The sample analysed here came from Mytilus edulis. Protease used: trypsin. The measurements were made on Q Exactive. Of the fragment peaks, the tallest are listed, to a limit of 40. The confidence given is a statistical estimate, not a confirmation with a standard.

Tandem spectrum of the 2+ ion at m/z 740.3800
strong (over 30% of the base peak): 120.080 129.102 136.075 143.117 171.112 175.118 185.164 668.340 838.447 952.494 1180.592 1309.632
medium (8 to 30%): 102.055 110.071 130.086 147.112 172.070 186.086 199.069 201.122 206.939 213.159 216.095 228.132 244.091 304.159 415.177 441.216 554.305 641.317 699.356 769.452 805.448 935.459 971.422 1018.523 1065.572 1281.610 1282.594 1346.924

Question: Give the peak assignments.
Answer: 175.118 = y1, 304.159 = y2, 441.216 = y3, 554.305 = y4, 668.340 = y5, 838.447 = y7, 952.494 = y8, 1065.572 = y9, 1180.592 = y10, 1309.632 = y11, 171.112 = b2, 415.177 = b4, 935.459 = y8-NH3, 143.117 = a2, 172.070 = NG internal, 228.132 = LN internal, 102.055 = imm(E), 110.071 = imm(H)

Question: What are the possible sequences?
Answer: AVEDLNGLNIHER
Conf.: high

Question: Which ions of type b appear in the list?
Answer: b2 and b4.

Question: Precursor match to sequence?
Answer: A theoretical m/z of 740.3812 puts the error at -1.6 ppm.